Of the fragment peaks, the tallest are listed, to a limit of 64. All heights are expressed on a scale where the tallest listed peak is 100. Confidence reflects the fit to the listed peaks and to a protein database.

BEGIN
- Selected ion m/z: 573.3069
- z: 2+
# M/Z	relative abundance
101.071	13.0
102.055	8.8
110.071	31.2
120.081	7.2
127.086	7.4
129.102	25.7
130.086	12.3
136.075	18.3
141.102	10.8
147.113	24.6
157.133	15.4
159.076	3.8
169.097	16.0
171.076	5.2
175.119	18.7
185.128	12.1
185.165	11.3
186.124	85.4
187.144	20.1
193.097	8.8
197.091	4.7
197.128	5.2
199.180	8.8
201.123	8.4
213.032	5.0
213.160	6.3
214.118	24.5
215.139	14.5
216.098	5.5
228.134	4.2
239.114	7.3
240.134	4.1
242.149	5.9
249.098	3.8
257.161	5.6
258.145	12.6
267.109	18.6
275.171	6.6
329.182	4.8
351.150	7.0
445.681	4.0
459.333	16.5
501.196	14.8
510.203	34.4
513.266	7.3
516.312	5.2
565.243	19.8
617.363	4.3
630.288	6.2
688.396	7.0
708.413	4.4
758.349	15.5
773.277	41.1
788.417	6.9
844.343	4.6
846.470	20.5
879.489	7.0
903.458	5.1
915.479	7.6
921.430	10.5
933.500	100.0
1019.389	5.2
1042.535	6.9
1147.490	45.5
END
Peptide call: HEYSLQIQK
Assignment confidence: 0.90
Competing matches: none
Mods: none | Formula: C51H80N14O16 | Calculated monoisotopic mass: 1144.5877 Da | Source protein: Neuronal growth regulator 1 (negr1, A0A8M3B3I9) | Protein's organism: Danio rerio | Neutral mass: 1144.599 Da
Annotated peaks: immonium Q = 101.071 | immonium E = 102.055 | immonium H = 110.071 | y1-18 = 129.102 | y1-17 = 130.086 | immonium Y = 136.075 | y1 = 147.113 | a2 = 239.114 | b2-18 = 249.098 | y2-18 = 257.161 | y2-17 = 258.145 | b2 = 267.109 | y2 = 275.171 | y4 = 516.312 | b5 = 630.288 | b6 = 758.349 | y7 = 879.489

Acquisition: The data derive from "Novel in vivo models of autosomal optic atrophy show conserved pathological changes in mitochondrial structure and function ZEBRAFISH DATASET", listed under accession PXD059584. Sample: Danio rerio. Recorded for this sample: material: larval heads. The digestion used trypsin. The peptides were measured on Q Exactive. Charge deconvolution was applied to those fragments whose charge was readable.